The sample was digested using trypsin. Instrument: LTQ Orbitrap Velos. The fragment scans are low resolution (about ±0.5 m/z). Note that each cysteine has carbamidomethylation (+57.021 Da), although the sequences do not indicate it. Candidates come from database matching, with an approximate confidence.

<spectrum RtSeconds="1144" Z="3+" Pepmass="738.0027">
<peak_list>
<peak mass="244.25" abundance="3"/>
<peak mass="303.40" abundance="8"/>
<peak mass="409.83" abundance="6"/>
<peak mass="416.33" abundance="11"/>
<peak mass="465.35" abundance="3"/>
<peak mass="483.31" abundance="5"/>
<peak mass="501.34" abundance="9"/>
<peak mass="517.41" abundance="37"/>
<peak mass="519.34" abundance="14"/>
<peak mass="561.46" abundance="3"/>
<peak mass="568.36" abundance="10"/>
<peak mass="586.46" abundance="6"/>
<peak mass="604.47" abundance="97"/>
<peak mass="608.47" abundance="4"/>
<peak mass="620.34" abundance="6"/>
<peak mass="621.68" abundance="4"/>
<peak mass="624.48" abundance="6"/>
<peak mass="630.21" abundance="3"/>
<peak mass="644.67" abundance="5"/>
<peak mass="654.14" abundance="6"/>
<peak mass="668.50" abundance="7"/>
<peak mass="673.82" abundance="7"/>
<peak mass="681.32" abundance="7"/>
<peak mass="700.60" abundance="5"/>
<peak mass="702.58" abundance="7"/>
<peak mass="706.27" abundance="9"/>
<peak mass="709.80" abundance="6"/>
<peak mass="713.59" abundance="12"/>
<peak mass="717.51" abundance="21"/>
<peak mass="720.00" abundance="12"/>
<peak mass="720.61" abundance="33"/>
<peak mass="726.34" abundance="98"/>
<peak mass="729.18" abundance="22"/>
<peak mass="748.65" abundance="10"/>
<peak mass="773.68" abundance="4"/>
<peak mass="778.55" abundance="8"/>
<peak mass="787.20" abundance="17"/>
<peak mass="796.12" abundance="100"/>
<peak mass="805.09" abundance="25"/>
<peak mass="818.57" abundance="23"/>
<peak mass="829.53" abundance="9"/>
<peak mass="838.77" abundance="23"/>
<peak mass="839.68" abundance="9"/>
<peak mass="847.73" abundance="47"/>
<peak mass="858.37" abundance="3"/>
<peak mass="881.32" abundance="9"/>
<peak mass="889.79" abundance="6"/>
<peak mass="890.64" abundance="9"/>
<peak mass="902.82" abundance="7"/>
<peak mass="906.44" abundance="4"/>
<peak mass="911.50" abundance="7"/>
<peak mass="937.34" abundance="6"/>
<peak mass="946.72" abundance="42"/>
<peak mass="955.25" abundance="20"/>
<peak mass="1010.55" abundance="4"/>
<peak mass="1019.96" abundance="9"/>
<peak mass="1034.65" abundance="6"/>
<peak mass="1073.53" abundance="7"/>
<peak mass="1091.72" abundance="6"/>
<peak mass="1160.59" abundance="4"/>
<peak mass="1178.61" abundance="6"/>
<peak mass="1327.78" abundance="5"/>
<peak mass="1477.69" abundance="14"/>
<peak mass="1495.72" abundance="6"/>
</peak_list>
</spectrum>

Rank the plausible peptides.
SSESGATNGDGQSSETISTIQR
Estimated probability: 99%

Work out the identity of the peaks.
b17-H2O 2+ = 796.12; y5 = 604.47; y16 2+ = 847.73; b20-H2O 2+ = 946.72; y4 = 517.41; b17 2+ = 805.09; y7 = 818.57; y6 = 717.51; y19 2+ = 955.25; b16-H2O = 1477.69; b6 = 519.34; y3 = 416.33; b16 2+ = 748.65; b6-H2O = 501.34; y2 = 303.40; b12-H2O = 1073.53; y13-H2O 2+ = 702.58; y18 2+ = 911.50; b14-H2O 2+ = 624.48; y12 2+ = 654.14; y7 2+ = 409.83; b16 = 1495.72; b13 = 1178.61; y9 = 1034.65; b7 = 620.34; y5-H2O = 586.46; b10 = 906.44; b13-H2O = 1160.59; y10 2+ = 561.46

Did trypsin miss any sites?
Missed sites: 0.

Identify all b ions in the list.
b6, b7, b10, b13, b16 and b17.

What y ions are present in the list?
y2, y3, y4, y5, y6, y7, y9, y10, y12, y16, y18 and y19.

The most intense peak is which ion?
m/z 796.12 represents b17-H2O 2+, namely the first 17 residues (SSESGATNGDGQSSETI), charge 2+ after loss of water.